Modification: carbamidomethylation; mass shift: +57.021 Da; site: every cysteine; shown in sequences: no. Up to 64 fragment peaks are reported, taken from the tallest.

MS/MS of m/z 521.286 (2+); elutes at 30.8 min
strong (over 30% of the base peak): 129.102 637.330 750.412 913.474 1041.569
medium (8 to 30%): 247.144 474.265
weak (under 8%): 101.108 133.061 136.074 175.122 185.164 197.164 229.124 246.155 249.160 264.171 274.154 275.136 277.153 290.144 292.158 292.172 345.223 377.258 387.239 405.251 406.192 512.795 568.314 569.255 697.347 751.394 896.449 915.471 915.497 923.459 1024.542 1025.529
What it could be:
1) KYLYEVAR (0.99)
Modified residues: none | Chemical formula: C49H76N12O13 | Share of listed intensity explained: 78% | Neutral mass: 1040.557 Da | Residues the ladder does not order: none
Peak assignments: y1+ = 175.12 | y2+ = 246.16 | y3+ = 345.22 | y4+ = 474.27 | y5+ = 637.33 | y6+ = 750.41 | y7+ = 913.47 | b3+ = 405.25 | b4+ = 568.31 | b5+ = 697.35 | y4-NH3++ = 229.12 | y7-NH3+ = 896.45 | b2-H2O+ = 274.15 | b2-NH3+ = 275.14 | b3-H2O+ = 387.24 | a1+ = 101.11 | a2+ = 264.17 | a3+ = 377.26 | prec+ = 1041.57 | int. YL-CO = 249.16 | int. YL = 277.15 | int. YLYE = 569.26 | imm(Y) = 136.07

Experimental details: The study covers Pan troglodytes and Pongo pygmaeus. Sample conditions: material: seminal plasma. Digest: trypsin. Spectra from Orbitrap Fusion.